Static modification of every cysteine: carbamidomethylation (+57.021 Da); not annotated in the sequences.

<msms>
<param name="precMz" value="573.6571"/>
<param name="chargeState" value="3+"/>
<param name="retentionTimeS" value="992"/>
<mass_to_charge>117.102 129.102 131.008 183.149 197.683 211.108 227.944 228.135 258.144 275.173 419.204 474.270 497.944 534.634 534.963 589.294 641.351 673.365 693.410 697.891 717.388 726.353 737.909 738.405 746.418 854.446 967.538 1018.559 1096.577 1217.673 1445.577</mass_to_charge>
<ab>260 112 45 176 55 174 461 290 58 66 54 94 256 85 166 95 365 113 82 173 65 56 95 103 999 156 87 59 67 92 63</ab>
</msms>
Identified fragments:
| m/z | ion |
|---|---|
| 275.173 | y_2 +QK |
| 474.270 | y_4 +AQ |
| 589.294 | y_5 +D |
| 717.388 | y_6 +K |
| 854.446 | y_7 +H |
| 967.538 | y_8 +L |
| 1096.577 | y_9 +E |
| 641.351 | y_11^2+ +GK |
| 697.891 | y_12^2+ +L |
| 746.418 | y_13^2+ +P |
| 228.135 | b_2 +VQ |
| 129.102 | y_1-18 |
| 258.144 | y_2-17 |
| 737.909 | y_13-17^2+ |
| 211.108 | b_2-17 |
| 738.405 | y_13-17^2+ isotope |
Likeliest peptide: VQPLGKELHKDAQQK (very strong)
Theoretical neutral mass: 1717.9475 Da
Matched intensity: 60%
Bonds covered: 10 of 14
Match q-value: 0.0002
Organism: Heterocephalus glaber

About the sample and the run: Species listed for the study: Mus musculus and Heterocephalus glaber. The sample: extract: in-gel tryptic digest. The protein sample was treated with trypsin for digestion. These are HCD spectra acquired on Orbitrap Exploris 480.